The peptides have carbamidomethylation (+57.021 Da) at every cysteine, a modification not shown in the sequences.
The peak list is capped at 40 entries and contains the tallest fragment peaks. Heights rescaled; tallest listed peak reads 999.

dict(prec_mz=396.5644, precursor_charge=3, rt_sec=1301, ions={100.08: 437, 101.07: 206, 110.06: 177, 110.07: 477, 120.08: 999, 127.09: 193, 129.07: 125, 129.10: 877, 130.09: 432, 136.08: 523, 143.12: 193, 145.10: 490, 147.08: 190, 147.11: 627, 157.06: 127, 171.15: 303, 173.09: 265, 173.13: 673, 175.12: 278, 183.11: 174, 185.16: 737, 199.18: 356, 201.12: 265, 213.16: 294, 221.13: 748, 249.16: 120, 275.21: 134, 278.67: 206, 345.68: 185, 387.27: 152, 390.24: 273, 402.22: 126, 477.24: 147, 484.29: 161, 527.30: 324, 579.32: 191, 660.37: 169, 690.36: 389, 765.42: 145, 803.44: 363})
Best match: ATVLLYHSGVK (99%)
Precursor mass error: +0.3 ppm; Matched intensity: 40%; Backbone bonds with an ion: 6 of 10; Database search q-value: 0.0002; Protein's organism: Salmo salar; Order not fixed by the main ion series: A1-T2, V3-L4, S8-V10
Assigned peaks: 110.07 = H immonium, 129.10 = y1-H2O, 130.09 = y1-NH3, 136.08 = Y immonium, 145.10 = a2, 147.11 = y1, 173.09 = b2, 345.68 = y6++, 390.24 = y4, 402.22 = y7++, 527.30 = y5, 690.36 = y6, 803.44 = y7

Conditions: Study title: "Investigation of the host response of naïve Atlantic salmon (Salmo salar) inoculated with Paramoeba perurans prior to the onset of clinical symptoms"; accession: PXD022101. Material from Salmo salar was analysed. Recorded for this sample: material: blood serum. For digestion, trypsin was used. Spectra from Q Exactive, fragmentation method HCD.